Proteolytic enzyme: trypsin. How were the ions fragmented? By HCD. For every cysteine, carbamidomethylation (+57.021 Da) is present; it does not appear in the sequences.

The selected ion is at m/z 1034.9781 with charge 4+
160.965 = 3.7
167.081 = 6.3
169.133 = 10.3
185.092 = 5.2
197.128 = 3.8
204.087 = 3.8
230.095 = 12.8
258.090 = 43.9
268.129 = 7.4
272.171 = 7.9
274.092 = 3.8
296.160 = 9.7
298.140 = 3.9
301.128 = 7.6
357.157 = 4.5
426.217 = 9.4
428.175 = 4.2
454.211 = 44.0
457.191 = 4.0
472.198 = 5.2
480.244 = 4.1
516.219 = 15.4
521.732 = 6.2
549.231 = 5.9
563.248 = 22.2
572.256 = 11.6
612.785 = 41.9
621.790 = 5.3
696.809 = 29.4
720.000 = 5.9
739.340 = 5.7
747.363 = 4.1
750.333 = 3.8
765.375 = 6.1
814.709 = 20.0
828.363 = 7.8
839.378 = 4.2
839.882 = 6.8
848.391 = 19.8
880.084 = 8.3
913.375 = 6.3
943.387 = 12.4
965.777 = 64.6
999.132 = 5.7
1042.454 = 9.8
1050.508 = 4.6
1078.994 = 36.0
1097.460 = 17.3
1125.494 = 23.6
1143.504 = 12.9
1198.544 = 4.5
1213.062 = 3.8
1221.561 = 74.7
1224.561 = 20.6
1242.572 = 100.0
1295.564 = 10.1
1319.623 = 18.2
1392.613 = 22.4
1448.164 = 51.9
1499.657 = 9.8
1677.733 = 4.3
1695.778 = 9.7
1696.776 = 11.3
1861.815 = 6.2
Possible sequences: {"HYTNPSQDVTVPCPVPSTPPTPSPSTPPTPSPSCCHPR": 0.90}
Explained intensity: 93%; Cleavages seen: 17 of 37; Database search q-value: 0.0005; Observed mass: 4135.883 Da
Assignments:
160.965 = 3.7 ?
167.081 = 6.3 internal PS-H2O
169.133 = 10.3 internal VP-CO
185.092 = 5.2 internal PS
197.128 = 3.8 internal VP
204.087 = 3.8 ?
230.095 = 12.8 internal PC-CO
258.090 = 43.9 internal PC
268.129 = 7.4 ?
272.171 = 7.9 y2
274.092 = 3.8 ?
296.160 = 9.7 internal TPP
298.140 = 3.9 ?
301.128 = 7.6 b2
357.157 = 4.5 internal VPC
426.217 = 9.4 ?
428.175 = 4.2 internal PSQD
454.211 = 44.0 internal VPCP
457.191 = 4.0 y7++
472.198 = 5.2 b8++
480.244 = 4.1 internal PSTPP
516.219 = 15.4 b4
521.732 = 6.2 b9++
549.231 = 5.9 y9++
563.248 = 22.2 b10-H2O++
572.256 = 11.6 b10++
612.785 = 41.9 b11-H2O++
621.790 = 5.3 b11++
696.809 = 29.4 y12++
720.000 = 5.9 ?
739.340 = 5.7 ?
747.363 = 4.1 ?
750.333 = 3.8 b13++
765.375 = 6.1 ?
814.709 = 20.0 y23+++
828.363 = 7.8 b7
839.378 = 4.2 y15++
839.882 = 6.8 b15-NH3++
848.391 = 19.8 b15++
880.084 = 8.3 y25+++
913.375 = 6.3 y7
943.387 = 12.4 b8
965.777 = 64.6 y27+++
999.132 = 5.7 ?
1042.454 = 9.8 b9
1050.508 = 4.6 ?
1078.994 = 36.0 y20++
1097.460 = 17.3 y9
1125.494 = 23.6 b10-H2O
1143.504 = 12.9 b10
1198.544 = 4.5 ?
1213.062 = 3.8 ?
1221.561 = 74.7 y23++
1224.561 = 20.6 b11-H2O
1242.572 = 100.0 b11
1295.564 = 10.1 y11
1319.623 = 18.2 y25++
1392.613 = 22.4 y12
1448.164 = 51.9 y27++
1499.657 = 9.8 b13
1677.733 = 4.3 y15
1695.778 = 9.7 b15
1696.776 = 11.3 b15 iso1
1861.815 = 6.2 y17